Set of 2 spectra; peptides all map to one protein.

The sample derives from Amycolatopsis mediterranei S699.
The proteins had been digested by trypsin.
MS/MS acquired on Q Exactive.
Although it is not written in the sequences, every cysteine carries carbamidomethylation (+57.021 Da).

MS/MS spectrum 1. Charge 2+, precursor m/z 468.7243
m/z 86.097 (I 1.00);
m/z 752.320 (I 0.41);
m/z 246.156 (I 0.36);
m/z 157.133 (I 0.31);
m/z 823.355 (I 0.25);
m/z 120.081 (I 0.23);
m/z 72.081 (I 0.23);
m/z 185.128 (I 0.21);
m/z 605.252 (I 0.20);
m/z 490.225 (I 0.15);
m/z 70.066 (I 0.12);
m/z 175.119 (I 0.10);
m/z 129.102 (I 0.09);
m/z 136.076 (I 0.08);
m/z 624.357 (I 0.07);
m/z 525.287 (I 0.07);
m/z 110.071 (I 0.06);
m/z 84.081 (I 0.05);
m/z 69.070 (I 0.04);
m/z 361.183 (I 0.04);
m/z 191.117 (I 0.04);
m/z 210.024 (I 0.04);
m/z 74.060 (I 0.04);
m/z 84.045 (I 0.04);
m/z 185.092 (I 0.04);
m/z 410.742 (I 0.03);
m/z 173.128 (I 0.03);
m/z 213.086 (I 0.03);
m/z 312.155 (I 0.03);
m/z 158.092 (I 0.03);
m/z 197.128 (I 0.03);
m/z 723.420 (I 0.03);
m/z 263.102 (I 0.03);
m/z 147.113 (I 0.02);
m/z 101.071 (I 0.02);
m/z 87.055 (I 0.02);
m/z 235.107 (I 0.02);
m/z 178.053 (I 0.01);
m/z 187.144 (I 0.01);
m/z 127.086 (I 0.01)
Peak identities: 175.119: y1 | 246.156: y2 | 361.183: y3 | 490.225: y4 | 605.252: y5 | 752.320: y6 | 823.355: y7 | 185.128: b2 | 158.092: y1-NH3 | 157.133: a2 | 235.107: internal FD-CO | 263.102: internal FD | 84.045: immonium E-H2O | 86.097: immonium L/I | 120.081: immonium F
What it could be:
  IAFDEDAR, probability 99%

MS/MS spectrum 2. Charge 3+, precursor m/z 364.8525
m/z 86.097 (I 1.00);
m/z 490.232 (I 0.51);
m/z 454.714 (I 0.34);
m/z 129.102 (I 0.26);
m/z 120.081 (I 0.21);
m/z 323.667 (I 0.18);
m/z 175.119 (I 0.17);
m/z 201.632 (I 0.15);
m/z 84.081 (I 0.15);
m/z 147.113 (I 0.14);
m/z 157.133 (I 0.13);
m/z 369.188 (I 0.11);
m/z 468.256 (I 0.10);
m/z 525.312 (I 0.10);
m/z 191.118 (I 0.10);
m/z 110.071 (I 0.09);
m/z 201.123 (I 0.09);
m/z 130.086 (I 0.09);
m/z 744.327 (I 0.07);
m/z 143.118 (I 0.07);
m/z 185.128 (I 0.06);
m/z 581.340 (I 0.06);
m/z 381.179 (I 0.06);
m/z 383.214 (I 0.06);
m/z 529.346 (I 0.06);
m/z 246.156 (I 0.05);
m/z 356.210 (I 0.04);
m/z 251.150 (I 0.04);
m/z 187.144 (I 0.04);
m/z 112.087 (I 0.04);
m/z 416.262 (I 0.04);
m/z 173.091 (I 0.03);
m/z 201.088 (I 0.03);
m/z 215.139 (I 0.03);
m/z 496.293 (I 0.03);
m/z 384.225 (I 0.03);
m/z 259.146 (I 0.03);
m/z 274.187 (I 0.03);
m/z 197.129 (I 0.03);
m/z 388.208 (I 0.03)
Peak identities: 175.119: y1 | 201.632: y3^2 | 259.146: y4^2 | 323.667: y5^2 | 381.179: y6^2 | 454.714: y7^2 | 490.232: y8^2 | 185.128: b2 | 157.133: a2 | 86.097: immonium L/I | 112.087: immonium R-NH3 | 120.081: immonium F
What it could be:
  IAFDEDARR, probability 95%

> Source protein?
Chaperonin GroEL (groEL, A0A9R0UDX7).

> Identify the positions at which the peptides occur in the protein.
IAFDEDAR (5-12), IAFDEDARR (5-13).

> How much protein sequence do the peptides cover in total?
Coverage = 9/542 residues = 2%.